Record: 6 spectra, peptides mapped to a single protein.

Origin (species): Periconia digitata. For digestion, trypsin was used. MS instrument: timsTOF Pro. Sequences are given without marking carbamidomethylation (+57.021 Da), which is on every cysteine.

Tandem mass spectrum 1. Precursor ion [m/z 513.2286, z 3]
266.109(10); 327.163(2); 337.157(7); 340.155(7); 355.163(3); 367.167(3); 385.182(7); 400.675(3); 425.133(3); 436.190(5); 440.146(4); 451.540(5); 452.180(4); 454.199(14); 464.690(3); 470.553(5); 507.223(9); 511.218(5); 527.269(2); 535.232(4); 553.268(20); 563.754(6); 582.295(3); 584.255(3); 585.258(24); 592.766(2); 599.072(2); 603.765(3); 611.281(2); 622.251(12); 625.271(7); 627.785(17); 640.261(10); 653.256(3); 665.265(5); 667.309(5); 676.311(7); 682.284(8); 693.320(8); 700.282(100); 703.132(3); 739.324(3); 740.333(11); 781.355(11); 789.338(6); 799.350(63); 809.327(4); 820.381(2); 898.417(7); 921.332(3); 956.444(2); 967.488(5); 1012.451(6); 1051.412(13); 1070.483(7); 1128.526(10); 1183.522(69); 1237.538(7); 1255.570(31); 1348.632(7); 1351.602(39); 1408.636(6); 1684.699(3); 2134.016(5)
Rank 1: EGPAGGGGGVVDGDEHK [0.99]
Matched peaks: b3-H2O 266.109, a4 327.163, b4 355.163, parent-H2O+++ 507.223, y4-NH3 511.218, y12++ 563.754, y5 585.258, b9-H2O 622.251, y14++ 627.785, b9 640.261, y15-H2O++ 667.309, y15++ 676.311, y6-H2O 682.284, y6 700.282, b10 739.324, y7 799.350, b11-H2O 820.381, y8 898.417, y10 1012.451, y13 1183.522, y14-NH3 1237.538, y15 1351.602, y16 1408.636

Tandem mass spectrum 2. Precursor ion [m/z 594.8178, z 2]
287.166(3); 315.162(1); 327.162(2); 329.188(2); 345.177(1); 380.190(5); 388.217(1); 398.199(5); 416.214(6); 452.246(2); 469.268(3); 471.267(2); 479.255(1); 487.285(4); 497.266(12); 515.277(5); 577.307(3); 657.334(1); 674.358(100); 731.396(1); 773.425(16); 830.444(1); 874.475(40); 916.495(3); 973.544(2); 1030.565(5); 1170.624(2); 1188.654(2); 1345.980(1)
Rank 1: ASGVTVPFTPGR [0.99]
Matched peaks: b4 315.162, y3 329.188, int. SGVT 345.177, a5 388.217, b5-H2O 398.199, b5 416.214, y9++ 487.285, b6-H2O 497.266, b6 515.277, y5 577.307, y6-NH3 657.334, y6 674.358, y7 773.425, y8 874.475, y9 973.544, y10 1030.565

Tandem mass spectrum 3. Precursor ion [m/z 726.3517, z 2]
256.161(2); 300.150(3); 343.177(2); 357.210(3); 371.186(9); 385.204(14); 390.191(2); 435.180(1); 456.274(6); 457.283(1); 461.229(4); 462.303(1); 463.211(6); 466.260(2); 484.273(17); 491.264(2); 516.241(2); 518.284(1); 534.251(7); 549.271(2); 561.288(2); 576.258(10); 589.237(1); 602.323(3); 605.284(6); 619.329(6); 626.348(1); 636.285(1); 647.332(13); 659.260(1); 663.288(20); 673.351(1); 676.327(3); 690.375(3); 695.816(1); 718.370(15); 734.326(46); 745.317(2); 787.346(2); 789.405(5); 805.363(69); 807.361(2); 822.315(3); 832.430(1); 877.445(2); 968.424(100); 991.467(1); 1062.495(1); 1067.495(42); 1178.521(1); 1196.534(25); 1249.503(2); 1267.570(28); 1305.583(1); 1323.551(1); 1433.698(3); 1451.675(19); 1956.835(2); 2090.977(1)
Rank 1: AIAEVYAASDAQDK [0.99]
Matched peaks: b3 256.161, int. AEV 300.150, a4 357.210, b4 385.204, y3 390.191, a5 456.274, y4 461.229, int. AEVY 463.211, b5-H2O 466.260, b5 484.273, y10++ 534.251, y5 576.258, b6 647.332, y6 663.288, a7 690.375, b7 718.370, y7 734.326, y8-H2O 787.346, b8 789.405, y8 805.363, y9 968.424, b10 991.467, b11 1062.495, y10 1067.495, y11-H2O 1178.521, y11 1196.534, y12 1267.570, b13 1305.583

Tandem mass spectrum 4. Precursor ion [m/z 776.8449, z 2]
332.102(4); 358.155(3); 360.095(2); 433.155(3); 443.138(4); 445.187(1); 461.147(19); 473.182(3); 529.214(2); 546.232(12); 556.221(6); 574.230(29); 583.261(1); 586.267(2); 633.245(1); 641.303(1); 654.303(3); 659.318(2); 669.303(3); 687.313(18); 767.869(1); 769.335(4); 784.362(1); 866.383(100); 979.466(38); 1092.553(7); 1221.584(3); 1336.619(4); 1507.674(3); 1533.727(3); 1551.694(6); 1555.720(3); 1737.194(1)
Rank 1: TDDEIIPDAFDSSK [0.99]
Matched peaks: b3 332.102, int. DEI 358.155, a4 433.155, b4-H2O 443.138, b4 461.147, int. DDEI 473.182, a5 546.232, b5-H2O 556.221, b5 574.230, y5 583.261, int. PDAFDS 633.245, y6 654.303, a6 659.318, b6-H2O 669.303, b6 687.313, y7 769.335, b7 784.362, y8 866.383, y9 979.466, y10 1092.553, y11 1221.584, y12 1336.619

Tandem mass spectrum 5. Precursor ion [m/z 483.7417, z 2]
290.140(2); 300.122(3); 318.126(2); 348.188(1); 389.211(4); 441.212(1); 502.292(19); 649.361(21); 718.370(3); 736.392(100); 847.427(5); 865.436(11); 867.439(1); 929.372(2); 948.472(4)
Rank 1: TESFLVDR [0.99]
Matched peaks: y2 290.140, b3 318.126, int. SFL 348.188, y3 389.211, y4 502.292, y5 649.361, y6 736.392, y7-H2O 847.427, y7 865.436

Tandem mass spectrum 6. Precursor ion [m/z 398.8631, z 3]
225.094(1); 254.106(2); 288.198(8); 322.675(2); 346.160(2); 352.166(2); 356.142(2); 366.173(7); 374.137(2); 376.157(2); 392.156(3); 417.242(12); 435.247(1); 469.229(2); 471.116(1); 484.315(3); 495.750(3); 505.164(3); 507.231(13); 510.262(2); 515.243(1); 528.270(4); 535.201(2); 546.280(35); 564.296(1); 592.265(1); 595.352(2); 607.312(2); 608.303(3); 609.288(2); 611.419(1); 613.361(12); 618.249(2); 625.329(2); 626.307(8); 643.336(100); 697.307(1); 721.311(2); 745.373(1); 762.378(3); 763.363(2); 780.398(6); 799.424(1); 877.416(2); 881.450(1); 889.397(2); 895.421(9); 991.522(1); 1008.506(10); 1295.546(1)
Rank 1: WLDHPEELR [0.99]
Matched peaks: y2 288.198, int. PEE 356.142, int. LDH 366.173, y3 417.242, int. PEEL 469.229, y8-H2O++ 495.750, y4-H2O 528.270, y4 546.280, y5-H2O 625.329, y5-NH3 626.307, y5 643.336, y6-H2O 762.378, y6-NH3 763.363, y6 780.398, y7-H2O 877.416, y7 895.421, y8 1008.506

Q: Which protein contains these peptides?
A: Catalase-peroxidase (katG, A0A9W4U6S2).

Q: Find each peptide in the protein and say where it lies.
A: EGPAGGGGGVVDGDEHK (202-218), TDDEIIPDAFDSSK (370-383), WLDHPEELR (409-417), ASGVTVPFTPGR (566-577), TESFLVDR (612-619), AIAEVYAASDAQDK (713-726).

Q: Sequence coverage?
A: 74 out of 757 residues (10%).